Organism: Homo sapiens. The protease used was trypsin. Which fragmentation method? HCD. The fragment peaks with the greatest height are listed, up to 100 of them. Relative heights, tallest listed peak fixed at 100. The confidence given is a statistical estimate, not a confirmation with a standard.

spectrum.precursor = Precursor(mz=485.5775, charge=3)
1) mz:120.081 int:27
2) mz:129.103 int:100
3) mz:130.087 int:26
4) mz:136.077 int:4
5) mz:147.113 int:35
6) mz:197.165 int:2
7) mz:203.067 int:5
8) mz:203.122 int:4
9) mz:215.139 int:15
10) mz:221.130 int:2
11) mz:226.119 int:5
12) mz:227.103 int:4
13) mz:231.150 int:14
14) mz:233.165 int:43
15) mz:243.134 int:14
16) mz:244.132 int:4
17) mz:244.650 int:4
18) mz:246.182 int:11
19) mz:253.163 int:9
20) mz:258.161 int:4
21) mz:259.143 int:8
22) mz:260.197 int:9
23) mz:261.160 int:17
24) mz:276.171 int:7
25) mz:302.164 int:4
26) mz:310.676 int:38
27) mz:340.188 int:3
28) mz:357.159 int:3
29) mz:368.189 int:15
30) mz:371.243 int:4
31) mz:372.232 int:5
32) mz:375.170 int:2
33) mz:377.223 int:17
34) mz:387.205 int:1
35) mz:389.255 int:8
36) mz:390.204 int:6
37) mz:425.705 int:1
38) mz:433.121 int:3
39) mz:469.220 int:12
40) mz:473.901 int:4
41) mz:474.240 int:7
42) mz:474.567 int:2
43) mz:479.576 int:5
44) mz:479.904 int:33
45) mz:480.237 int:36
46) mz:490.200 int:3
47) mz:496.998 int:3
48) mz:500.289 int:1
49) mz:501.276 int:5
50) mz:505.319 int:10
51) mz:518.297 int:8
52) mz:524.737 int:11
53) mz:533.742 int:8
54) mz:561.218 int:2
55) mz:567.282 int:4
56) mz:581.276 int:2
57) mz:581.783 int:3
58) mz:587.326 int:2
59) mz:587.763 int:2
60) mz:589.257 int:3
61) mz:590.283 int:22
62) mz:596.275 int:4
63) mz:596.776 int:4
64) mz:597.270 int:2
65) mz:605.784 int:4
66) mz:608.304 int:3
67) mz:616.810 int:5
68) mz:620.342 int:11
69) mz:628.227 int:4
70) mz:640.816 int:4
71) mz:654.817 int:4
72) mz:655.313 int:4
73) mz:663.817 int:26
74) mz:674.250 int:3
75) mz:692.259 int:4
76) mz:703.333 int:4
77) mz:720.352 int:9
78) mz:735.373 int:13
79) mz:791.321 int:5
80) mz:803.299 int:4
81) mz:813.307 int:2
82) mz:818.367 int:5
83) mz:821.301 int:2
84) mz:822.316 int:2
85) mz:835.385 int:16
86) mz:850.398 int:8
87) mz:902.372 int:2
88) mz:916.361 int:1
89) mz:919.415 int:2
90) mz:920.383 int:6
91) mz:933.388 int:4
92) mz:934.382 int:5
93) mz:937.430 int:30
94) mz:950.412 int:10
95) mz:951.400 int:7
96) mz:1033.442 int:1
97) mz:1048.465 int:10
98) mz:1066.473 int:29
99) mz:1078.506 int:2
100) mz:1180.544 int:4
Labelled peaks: Imm-F = 120.081; y1-H2O+ = 129.103; y1-NH3+ = 130.087; y1+ = 147.113; internal SD = 203.067; internal LE-CO = 215.139; internal FL-CO = 233.165; internal LE = 243.134; internal DK = 244.132; y4-NH3++ = 244.650; y2+ = 246.182; y4++ = 253.163; b2-H2O+ = 258.161; b2-NH3+ = 259.143; internal FL = 261.160; b2+ = 276.171; y5-NH3++ = 302.164; y5++ = 310.676; y6++ = 368.189; b3-H2O+ = 371.243; b3-NH3+ = 372.232; internal DKM = 375.170; y3+ = 377.223; b3+ = 389.255; internal FLE = 390.204; y7++ = 425.705; internal SDDD = 433.121; y8++ = 469.220; internal DKMV = 474.240; precursor-H2O+++ = 479.576; precursor-NH3+++ = 479.904; precursor-NH3+++ M+1 = 480.237; internal DDKM = 490.200; b4-H2O+ = 500.289; b4-NH3+ = 501.276; y4+ = 505.319; b4+ = 518.297; y9-H2O++ = 524.737; y9++ = 533.742; y10-H2O++ = 581.276; y10++ = 590.283; b10-H2O++ = 596.275; b10-H2O++ M+1 = 596.776; y5+ = 620.342; b11++ = 654.817; b11++ M+1 = 655.313; y11++ = 663.817; b6-NH3+ = 703.333; b6+ = 720.352; y6+ = 735.373; b7+ = 835.385; y7+ = 850.398; y8-H2O+ = 919.415; b8-NH3+ = 933.388; y8+ = 937.430; b8+ = 950.412; y9-H2O+ = 1048.465; y9+ = 1066.473; b9+ = 1078.506
Best hit: KFLESDDDKMVK
Posterior probability: 99%
Next best: -
Modified residues: none
Theoretical neutral mass: 1453.7123 Da
Precursor mass error: -1.1 ppm
Source protein: Cyclin-dependent kinase-like 2 (CDKL2, Q92772)
Protein positions: 34-45
Measured neutral mass: 1453.711 Da